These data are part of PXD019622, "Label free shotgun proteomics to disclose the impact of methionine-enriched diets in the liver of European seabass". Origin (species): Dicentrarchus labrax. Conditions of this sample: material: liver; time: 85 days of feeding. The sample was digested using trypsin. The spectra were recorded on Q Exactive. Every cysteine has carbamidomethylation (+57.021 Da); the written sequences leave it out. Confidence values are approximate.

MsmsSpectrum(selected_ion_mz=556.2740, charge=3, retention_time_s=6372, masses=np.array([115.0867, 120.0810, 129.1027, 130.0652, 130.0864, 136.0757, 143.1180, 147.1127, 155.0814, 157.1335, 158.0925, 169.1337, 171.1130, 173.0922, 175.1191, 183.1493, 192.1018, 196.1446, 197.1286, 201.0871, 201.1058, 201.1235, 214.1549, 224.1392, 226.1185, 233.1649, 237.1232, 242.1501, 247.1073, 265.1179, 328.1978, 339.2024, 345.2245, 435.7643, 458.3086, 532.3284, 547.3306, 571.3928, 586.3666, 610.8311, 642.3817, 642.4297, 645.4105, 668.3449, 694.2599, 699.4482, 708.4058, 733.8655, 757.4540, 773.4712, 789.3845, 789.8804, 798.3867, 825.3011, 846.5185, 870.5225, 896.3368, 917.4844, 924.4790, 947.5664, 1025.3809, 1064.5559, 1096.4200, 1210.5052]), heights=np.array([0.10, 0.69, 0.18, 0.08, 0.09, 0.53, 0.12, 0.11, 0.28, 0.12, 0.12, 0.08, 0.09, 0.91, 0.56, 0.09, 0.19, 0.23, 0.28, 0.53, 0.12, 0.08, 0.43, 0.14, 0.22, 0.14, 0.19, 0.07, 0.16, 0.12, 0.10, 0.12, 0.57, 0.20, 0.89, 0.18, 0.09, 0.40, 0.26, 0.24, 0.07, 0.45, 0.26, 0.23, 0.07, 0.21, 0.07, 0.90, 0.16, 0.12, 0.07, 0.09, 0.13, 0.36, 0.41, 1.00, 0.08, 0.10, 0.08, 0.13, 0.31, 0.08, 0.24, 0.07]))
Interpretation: AEMDRFCDALLGIR - 99%
Mods: only the fixed ones
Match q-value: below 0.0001
Taxon: Dicentrarchus labrax
Stretches of unproven order: G12-I13
Identified fragments: 175.1191 y1, 345.2245 y3, 458.3086 y4, 571.3928 y5, 642.4297 y6, 757.4540 y7, 917.4844 y8, 1064.5559 y9, 610.8311 y10^2+, 668.3449 y11^2+, 733.8655 y12^2+, 798.3867 y13^2+, 201.0871 b2, 1025.3809 b8, 1096.4200 b9, 158.0925 y1-NH3, 328.1978 y3-NH3, 789.3845 y13-H2O^2+, 789.8804 y13-NH3^2+, 173.0922 a2, 143.1180 internal LG-CO, 171.1130 internal LG, 120.0810 imm(F)